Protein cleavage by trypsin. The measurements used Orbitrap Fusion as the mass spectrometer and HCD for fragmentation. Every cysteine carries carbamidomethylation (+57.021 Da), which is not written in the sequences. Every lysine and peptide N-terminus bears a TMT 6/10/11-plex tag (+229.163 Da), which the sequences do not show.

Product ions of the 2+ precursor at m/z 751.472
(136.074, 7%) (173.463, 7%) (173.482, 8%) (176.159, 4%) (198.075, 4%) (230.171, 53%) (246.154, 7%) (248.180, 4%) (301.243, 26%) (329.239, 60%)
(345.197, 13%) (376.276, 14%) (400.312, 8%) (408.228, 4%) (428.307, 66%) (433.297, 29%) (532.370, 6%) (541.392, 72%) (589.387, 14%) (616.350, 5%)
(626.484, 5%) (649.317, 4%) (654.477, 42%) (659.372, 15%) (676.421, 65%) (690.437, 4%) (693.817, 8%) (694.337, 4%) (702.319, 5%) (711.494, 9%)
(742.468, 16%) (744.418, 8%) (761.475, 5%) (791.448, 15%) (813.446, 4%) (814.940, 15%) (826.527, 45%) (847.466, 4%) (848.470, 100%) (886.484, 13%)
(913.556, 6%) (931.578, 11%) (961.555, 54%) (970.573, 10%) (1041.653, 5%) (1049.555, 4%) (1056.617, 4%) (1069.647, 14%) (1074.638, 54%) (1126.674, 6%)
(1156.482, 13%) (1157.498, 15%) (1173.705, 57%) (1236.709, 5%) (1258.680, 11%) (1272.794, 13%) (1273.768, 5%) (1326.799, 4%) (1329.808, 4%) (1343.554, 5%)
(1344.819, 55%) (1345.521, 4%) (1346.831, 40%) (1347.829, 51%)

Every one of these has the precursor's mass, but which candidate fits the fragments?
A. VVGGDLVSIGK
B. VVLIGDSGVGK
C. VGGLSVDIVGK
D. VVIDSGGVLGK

Selected: B, VVLIGDSGVGK. Ion types: b and y; matched: 8 for A, 20 for B, 9 for C and 10 for D.

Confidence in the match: near certain
Labelled peaks: y1 376.28; y2 433.30; y3 532.37; y4 589.39; y5 676.42; y6 791.45; y7 848.47; y8 961.56; y9 1074.64; y10 1173.71; b1 329.24; b2 428.31; b3 541.39; b4 654.48; b5 711.49; b6 826.53; b7 913.56; b8 970.57; b9 1069.65; b10 1126.67; y9-H2O 1056.62; a1 301.24; a2 400.31; a4 626.48; a9 1041.65; precursor-H2O^2 742.47; cleaved tag 230.17